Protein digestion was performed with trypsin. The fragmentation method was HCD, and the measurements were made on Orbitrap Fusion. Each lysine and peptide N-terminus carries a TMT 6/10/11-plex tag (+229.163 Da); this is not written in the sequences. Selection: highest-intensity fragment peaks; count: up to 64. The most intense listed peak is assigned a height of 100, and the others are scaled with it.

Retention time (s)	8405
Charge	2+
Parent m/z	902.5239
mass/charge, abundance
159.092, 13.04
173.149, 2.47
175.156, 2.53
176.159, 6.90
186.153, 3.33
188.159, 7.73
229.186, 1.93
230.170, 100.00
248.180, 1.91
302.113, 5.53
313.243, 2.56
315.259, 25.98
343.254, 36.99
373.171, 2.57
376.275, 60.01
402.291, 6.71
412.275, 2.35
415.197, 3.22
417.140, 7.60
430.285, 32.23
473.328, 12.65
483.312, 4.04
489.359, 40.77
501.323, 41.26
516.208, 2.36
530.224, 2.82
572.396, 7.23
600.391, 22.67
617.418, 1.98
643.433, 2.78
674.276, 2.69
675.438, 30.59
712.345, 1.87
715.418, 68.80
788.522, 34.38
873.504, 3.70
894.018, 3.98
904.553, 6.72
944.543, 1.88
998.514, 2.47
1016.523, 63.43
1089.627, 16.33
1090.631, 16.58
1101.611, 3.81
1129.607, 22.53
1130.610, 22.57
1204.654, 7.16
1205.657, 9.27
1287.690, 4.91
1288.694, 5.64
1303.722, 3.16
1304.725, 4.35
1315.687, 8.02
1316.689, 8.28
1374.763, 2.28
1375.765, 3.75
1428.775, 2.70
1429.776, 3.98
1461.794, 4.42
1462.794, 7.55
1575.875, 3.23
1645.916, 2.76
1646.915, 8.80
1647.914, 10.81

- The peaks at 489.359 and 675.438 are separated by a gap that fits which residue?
  The separation is 186.079, consistent with tryptophan (W) at residue mass 186.079.

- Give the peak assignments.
  m/z 376.275: y1 +K
m/z 489.359: y2 +L
m/z 675.438: y3 +W
m/z 788.522: y4 +L
m/z 1089.627: y6 +WD
m/z 1204.654: y7 +D
m/z 1303.722: y8 +V
m/z 1374.763: y9 +A
m/z 1461.794: y10 +S
m/z 343.254: b1 +L
m/z 430.285: b2 +S
m/z 501.323: b3 +A
m/z 600.391: b4 +V
m/z 715.418: b5 +D
m/z 1016.523: b7 +WD
m/z 1129.607: b8 +L
m/z 1315.687: b9 +W
m/z 1428.775: b10 +L
m/z 412.275: b2-H2O
m/z 483.312: b3-H2O
m/z 998.514: b7-H2O
m/z 315.259: a1
m/z 402.291: a2
m/z 473.328: a3
m/z 572.396: a4
m/z 1101.611: a8
m/z 1287.690: a9
m/z 302.113: internal-DW
m/z 373.171: internal-SAVD
m/z 415.197: internal-WDL
m/z 417.140: internal-DWD
m/z 516.208: internal-VDWD
m/z 530.224: internal-DWDL
m/z 159.092: imm W
m/z 230.170: tag ion
m/z 1090.631: y6 isotope
m/z 1130.610: b8 isotope
m/z 1205.657: y7 isotope
m/z 1288.694: a9 isotope
m/z 1304.725: y8 isotope
m/z 1316.689: b9 isotope
m/z 1375.765: y9 isotope
m/z 1429.776: b10 isotope
m/z 1462.794: y10 isotope

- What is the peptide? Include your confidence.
  LSAVDWDLWLK (99%)

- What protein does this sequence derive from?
  Leukotriene A(4) hydrolase (pepCG10602, Q9VJ39), residues 511 to 521 (not unique: other genes encoding it, 1).

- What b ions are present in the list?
  b1, b2, b3, b4, b5, b7, b8, b9 and b10.

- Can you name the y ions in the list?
  y1, y2, y3, y4, y6, y7, y8, y9 and y10.

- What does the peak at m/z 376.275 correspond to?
  At m/z 376.275 the ion is y1, which denotes the last residue (K), charge 1+.